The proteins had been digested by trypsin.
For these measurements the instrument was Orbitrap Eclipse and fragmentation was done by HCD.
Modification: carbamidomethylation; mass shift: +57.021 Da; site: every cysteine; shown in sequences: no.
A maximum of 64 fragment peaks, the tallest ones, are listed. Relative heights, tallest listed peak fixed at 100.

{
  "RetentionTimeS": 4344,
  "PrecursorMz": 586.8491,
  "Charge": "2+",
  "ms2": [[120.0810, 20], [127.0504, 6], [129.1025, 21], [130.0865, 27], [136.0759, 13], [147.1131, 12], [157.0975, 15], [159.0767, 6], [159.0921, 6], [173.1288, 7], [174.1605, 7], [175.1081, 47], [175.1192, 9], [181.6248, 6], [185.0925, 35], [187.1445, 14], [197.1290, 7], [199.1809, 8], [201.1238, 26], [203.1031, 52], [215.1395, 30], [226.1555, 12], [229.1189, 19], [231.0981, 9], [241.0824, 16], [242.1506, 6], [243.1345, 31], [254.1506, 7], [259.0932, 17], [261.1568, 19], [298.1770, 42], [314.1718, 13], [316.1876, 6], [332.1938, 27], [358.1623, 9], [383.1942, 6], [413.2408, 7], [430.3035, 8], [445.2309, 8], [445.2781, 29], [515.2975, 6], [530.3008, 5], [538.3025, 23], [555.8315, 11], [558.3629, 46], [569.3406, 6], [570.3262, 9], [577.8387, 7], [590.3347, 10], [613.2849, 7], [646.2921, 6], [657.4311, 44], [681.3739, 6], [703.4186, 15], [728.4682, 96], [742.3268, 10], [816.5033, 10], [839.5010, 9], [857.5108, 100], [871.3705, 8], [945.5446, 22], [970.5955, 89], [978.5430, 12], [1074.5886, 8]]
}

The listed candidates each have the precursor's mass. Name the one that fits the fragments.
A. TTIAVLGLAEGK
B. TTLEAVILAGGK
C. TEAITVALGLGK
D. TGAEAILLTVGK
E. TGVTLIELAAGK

Candidate B: TTLEAVILAGGK.

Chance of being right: 99%
Fragment assignments: y9 = 857.5108, y8 = 728.4682, y10 = 970.5955, b2 = 203.1031, a2 = 175.1081, y6 = 558.3629, y7 = 657.4311, b3-H2O = 298.1770, b2-H2O = 185.0925, int. LE = 243.1345, int. TL = 215.1395, y5 = 445.2781, y1-NH3 = 130.0865, y4 = 332.1938, y1-H2O = 129.1025, y3 = 261.1568, int. TL-CO = 187.1445, int. LEA = 314.1718, y1 = 147.1131, y9-H2O = 839.5010, b4 = 445.2309, prec-H2O²⁺ = 577.8387, int. LEAV = 413.2408, int. TL-H2O = 197.1290, int. LAG = 242.1506, b3 = 316.1876